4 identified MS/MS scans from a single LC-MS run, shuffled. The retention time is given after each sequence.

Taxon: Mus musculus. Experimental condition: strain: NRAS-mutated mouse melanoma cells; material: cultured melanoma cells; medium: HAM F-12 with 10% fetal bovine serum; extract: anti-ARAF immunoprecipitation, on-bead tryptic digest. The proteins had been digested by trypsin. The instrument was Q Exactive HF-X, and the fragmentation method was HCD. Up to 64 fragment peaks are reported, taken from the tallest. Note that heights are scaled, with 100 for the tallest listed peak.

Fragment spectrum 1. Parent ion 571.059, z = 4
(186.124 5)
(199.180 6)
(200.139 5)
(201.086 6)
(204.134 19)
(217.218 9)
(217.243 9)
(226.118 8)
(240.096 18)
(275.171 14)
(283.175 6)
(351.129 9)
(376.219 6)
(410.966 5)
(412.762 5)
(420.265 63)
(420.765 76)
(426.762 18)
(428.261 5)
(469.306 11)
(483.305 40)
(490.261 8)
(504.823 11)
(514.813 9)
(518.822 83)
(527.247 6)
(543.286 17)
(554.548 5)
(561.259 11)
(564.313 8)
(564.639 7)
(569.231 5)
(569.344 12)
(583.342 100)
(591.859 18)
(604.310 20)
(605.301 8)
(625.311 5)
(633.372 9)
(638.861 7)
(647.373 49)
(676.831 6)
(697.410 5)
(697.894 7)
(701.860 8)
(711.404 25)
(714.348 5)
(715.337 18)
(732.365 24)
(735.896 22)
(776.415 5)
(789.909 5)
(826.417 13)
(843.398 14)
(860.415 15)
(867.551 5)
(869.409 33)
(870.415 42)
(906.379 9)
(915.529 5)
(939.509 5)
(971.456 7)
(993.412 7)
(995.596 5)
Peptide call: RVRLQQALAEQQQQNNTAGK - firm
Matched peaks:
(186.124 5) [y2-18]
(199.180 6) [?]
(200.139 5) [?]
(201.086 6) [internal AE]
(204.134 19) [y2]
(217.218 9) [?]
(217.243 9) [?]
(226.118 8) [?]
(240.096 18) [?]
(275.171 14) [y3]
(283.175 6) [?]
(351.129 9) [?]
(376.219 6) [y4]
(410.966 5) [?]
(412.762 5) [?]
(420.265 63) [?]
(420.765 76) [?]
(426.762 18) [b7^2]
(428.261 5) [?]
(469.306 11) [?]
(483.305 40) [b8^2]
(490.261 8) [y5]
(504.823 11) [?]
(514.813 9) [?]
(518.822 83) [b9^2]
(527.247 6) [?]
(543.286 17) [?]
(554.548 5) [?]
(561.259 11) [?]
(564.313 8) [?]
(564.639 7) [?]
(569.231 5) [?]
(569.344 12) [?]
(583.342 100) [b10^2]
(591.859 18) [?]
(604.310 20) [y6]
(605.301 8) [?]
(625.311 5) [?]
(633.372 9) [?]
(638.861 7) [b11-17^2]
(647.373 49) [b11^2]
(676.831 6) [?]
(697.410 5) [?]
(697.894 7) [?]
(701.860 8) [?]
(711.404 25) [b12^2]
(714.348 5) [y7-18]
(715.337 18) [y7-17]
(732.365 24) [y7]
(735.896 22) [?]
(776.415 5) [?]
(789.909 5) [?]
(826.417 13) [?]
(843.398 14) [y8-17]
(860.415 15) [y8]
(867.551 5) [?]
(869.409 33) [?]
(870.415 42) [y16-17^2]
(906.379 9) [?]
(915.529 5) [?]
(939.509 5) [?]
(971.456 7) [y9-17]
(993.412 7) [?]
(995.596 5) [?]
Retention time: 28.7 min

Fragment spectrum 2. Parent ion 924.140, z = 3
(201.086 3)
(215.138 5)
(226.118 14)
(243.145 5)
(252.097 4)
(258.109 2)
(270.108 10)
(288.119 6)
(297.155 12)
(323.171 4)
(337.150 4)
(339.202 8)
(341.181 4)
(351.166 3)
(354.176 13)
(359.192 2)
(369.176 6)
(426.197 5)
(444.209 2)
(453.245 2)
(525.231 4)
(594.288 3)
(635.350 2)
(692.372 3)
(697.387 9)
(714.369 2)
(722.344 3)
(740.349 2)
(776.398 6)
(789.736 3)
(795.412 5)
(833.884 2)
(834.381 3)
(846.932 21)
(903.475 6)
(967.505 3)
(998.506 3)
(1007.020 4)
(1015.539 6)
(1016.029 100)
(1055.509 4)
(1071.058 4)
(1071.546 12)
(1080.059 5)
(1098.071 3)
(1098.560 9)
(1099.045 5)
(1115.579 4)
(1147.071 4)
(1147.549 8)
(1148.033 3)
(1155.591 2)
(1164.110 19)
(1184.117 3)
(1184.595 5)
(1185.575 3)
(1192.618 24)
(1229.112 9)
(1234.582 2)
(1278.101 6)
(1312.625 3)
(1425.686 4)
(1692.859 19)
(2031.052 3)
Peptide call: EASVGPAQPQLPAVLQESRTSVSSCTK - firm
Matched peaks:
(201.086 3) [b2]
(215.138 5) [?]
(226.118 14) [internal QP]
(243.145 5) [?]
(252.097 4) [?]
(258.109 2) [internal QE]
(270.108 10) [b3-18]
(288.119 6) [b3]
(297.155 12) [internal PAQ]
(323.171 4) [?]
(337.150 4) [?]
(339.202 8) [internal PQL]
(341.181 4) [internal SVGP]
(351.166 3) [y3]
(354.176 13) [internal QPQ]
(359.192 2) [?]
(369.176 6) [b4-18]
(426.197 5) [b5-18]
(444.209 2) [b5]
(453.245 2) [?]
(525.231 4) [y5]
(594.288 3) [b7-18]
(635.350 2) [internal PAQPQL]
(692.372 3) [?]
(697.387 9) [?]
(714.369 2) [?]
(722.344 3) [b8-18]
(740.349 2) [?]
(776.398 6) [?]
(789.736 3) [?]
(795.412 5) [?]
(833.884 2) [?]
(834.381 3) [?]
(846.932 21) [y16^2]
(903.475 6) [y17^2]
(967.505 3) [y18^2]
(998.506 3) [?]
(1007.020 4) [y19-18^2]
(1015.539 6) [?]
(1016.029 100) [y19^2]
(1055.509 4) [y10]
(1071.058 4) [y20-18^2]
(1071.546 12) [y20-17^2]
(1080.059 5) [y20^2]
(1098.071 3) [?]
(1098.560 9) [?]
(1099.045 5) [?]
(1115.579 4) [y21^2]
(1147.071 4) [?]
(1147.549 8) [?]
(1148.033 3) [?]
(1155.591 2) [y22-17^2]
(1164.110 19) [y22^2]
(1184.117 3) [?]
(1184.595 5) [?]
(1185.575 3) [?]
(1192.618 24) [y23^2]
(1229.112 9) [?]
(1234.582 2) [?]
(1278.101 6) [?]
(1312.625 3) [y12]
(1425.686 4) [y13]
(1692.859 19) [y16]
(2031.052 3) [y19]
Retention time: 64.9 min

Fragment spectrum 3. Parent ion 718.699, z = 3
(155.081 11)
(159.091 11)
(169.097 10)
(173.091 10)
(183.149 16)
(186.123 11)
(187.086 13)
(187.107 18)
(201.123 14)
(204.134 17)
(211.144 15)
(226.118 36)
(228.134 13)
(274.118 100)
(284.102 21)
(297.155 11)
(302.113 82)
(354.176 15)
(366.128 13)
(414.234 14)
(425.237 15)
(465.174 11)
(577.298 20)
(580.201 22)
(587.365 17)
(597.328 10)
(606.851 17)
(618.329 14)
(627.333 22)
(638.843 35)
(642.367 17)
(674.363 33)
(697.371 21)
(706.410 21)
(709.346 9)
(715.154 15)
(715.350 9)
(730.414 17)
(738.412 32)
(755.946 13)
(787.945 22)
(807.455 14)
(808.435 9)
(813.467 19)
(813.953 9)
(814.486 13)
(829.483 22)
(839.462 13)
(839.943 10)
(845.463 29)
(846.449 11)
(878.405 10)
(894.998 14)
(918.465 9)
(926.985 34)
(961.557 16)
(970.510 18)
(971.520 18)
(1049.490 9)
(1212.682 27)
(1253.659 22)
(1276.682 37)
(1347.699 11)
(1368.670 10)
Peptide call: DWYDVKAPAM(ox)FNIRNIGK - firm
Matched peaks:
(155.081 11) [?]
(159.091 11) [imm W]
(169.097 10) [internal AP]
(173.091 10) [?]
(183.149 16) [?]
(186.123 11) [y2-18]
(187.086 13) [?]
(187.107 18) [y2-17]
(201.123 14) [?]
(204.134 17) [y2]
(211.144 15) [?]
(226.118 36) [?]
(228.134 13) [internal NI]
(274.118 100) [a2]
(284.102 21) [b2-18]
(297.155 11) [?]
(302.113 82) [b2]
(354.176 15) [?]
(366.128 13) [?]
(414.234 14) [y4-17]
(425.237 15) [?]
(465.174 11) [b3]
(577.298 20) [?]
(580.201 22) [b4]
(587.365 17) [y5]
(597.328 10) [?]
(606.851 17) [?]
(618.329 14) [y16^3]
(627.333 22) [?]
(638.843 35) [y11^2]
(642.367 17) [y12-64^2]
(674.363 33) [y12^2]
(697.371 21) [?]
(706.410 21) [y13-64^2]
(709.346 9) [?]
(715.154 15) [?]
(715.350 9) [?]
(730.414 17) [?]
(738.412 32) [y13^2]
(755.946 13) [y14-64^2]
(787.945 22) [y14^2]
(807.455 14) [?]
(808.435 9) [?]
(813.467 19) [?]
(813.953 9) [?]
(814.486 13) [y7]
(829.483 22) [?]
(839.462 13) [?]
(839.943 10) [?]
(845.463 29) [y15^2]
(846.449 11) [?]
(878.405 10) [b7]
(894.998 14) [?]
(918.465 9) [y16-17^2]
(926.985 34) [y16^2]
(961.557 16) [y8]
(970.510 18) [?]
(971.520 18) [?]
(1049.490 9) [?]
(1212.682 27) [y11-64]
(1253.659 22) [?]
(1276.682 37) [y11]
(1347.699 11) [y12]
(1368.670 10) [?]
Retention time: 69.0 min

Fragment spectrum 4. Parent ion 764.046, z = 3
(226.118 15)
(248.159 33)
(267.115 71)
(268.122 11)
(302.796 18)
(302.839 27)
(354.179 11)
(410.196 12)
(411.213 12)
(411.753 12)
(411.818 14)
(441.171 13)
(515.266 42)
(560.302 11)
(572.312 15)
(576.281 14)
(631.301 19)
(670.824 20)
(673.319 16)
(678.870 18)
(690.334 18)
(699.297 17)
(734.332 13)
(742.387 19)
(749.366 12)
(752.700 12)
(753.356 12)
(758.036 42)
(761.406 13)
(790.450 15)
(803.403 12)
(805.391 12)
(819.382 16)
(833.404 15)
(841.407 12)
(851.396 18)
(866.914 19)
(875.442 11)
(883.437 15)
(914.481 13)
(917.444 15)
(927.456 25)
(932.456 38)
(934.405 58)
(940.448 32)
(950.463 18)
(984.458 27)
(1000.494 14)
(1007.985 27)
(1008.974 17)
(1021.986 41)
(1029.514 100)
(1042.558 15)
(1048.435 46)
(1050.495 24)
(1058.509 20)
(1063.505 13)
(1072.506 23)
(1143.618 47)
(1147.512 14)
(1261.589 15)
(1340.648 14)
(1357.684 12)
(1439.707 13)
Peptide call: RFNSANEDNVTQVRTFYTK - firm
Matched peaks:
(226.118 15) [?]
(248.159 33) [y2]
(267.115 71) [?]
(268.122 11) [?]
(302.796 18) [?]
(302.839 27) [?]
(354.179 11) [?]
(410.196 12) [b7^2]
(411.213 12) [?]
(411.753 12) [?]
(411.818 14) [?]
(441.171 13) [?]
(515.266 42) [?]
(560.302 11) [?]
(572.312 15) [y9^2]
(576.281 14) [b5]
(631.301 19) [?]
(670.824 20) [?]
(673.319 16) [?]
(678.870 18) [y11^2]
(690.334 18) [b6]
(699.297 17) [?]
(734.332 13) [?]
(742.387 19) [?]
(749.366 12) [?]
(752.700 12) [?]
(753.356 12) [?]
(758.036 42) [prec-18^3]
(761.406 13) [?]
(790.450 15) [?]
(803.403 12) [?]
(805.391 12) [?]
(819.382 16) [b7]
(833.404 15) [?]
(841.407 12) [?]
(851.396 18) [?]
(866.914 19) [b15^2]
(875.442 11) [?]
(883.437 15) [?]
(914.481 13) [?]
(917.444 15) [?]
(927.456 25) [?]
(932.456 38) [?]
(934.405 58) [b8]
(940.448 32) [b16^2]
(950.463 18) [?]
(984.458 27) [?]
(1000.494 14) [?]
(1007.985 27) [?]
(1008.974 17) [?]
(1021.986 41) [b17^2]
(1029.514 100) [?]
(1042.558 15) [y8]
(1048.435 46) [b9]
(1050.495 24) [?]
(1058.509 20) [y18-18^2]
(1063.505 13) [b18-18^2]
(1072.506 23) [b18^2]
(1143.618 47) [y9]
(1147.512 14) [b10]
(1261.589 15) [?]
(1340.648 14) [?]
(1357.684 12) [?]
(1439.707 13) [?]
Retention time: 43.1 min